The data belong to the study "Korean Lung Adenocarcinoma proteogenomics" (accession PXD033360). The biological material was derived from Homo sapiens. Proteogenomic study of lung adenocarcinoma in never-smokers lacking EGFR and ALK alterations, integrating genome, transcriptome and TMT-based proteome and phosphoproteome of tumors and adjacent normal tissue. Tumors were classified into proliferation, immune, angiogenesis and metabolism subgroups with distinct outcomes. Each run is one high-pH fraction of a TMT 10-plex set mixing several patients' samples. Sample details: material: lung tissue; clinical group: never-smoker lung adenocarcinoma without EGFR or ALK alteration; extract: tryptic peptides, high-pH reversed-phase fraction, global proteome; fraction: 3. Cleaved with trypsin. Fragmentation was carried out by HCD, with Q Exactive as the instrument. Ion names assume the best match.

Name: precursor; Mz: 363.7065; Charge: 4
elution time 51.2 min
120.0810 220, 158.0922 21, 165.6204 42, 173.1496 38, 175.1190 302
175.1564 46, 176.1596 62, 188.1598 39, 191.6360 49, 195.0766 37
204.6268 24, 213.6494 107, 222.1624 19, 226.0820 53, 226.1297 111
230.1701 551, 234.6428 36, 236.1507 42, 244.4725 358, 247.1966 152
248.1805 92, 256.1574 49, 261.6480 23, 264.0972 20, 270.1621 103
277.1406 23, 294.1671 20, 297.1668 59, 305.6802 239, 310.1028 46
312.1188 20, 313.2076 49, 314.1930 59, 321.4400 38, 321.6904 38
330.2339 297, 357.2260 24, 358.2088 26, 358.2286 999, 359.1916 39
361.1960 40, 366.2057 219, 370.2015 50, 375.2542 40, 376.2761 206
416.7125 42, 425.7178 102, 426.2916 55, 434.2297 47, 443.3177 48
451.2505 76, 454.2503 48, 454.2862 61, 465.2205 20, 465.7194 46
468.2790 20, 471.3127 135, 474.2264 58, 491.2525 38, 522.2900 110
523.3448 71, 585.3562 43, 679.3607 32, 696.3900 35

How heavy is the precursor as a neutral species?
1450.797 Da [(m/z − 1.00728) × 4].

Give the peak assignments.
- 175.12: y1
- 468.28: y3
- 234.64: y3^2
- 270.16: y4^2
- 305.68: y5^2
- 370.20: y6^2
- 434.23: y7^2
- 491.25: y8^2
- 358.23: b1
- 471.31: b2
- 585.36: b3
- 158.09: y1-NH3
- 313.21: y2-H2O
- 314.19: y2-NH3
- 451.25: y3-NH3
- 226.13: y3-NH3^2
- 522.29: y4-NH3
- 261.65: y4-NH3^2
- 297.17: y5-NH3^2
- 361.20: y6-H2O^2
- 425.72: y7-NH3^2
- 454.29: b2-NH3
- 696.39: b4-NH3
- 330.23: a1
- 443.32: a2
- 294.17: internal HR
- 230.17: tag ion

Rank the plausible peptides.
#1 (tmt)-QINQEAAHRR (prob. 99%)

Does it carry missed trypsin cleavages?
Missed cleavage count: 1; located after R9.

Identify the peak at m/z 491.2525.
What appears at m/z 491.2525 is y8^2, namely the last 8 residues (NQEAAHRR), charge 2+.

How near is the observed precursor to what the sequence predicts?
Error in ppm: +0.9 (calculated m/z 363.7062).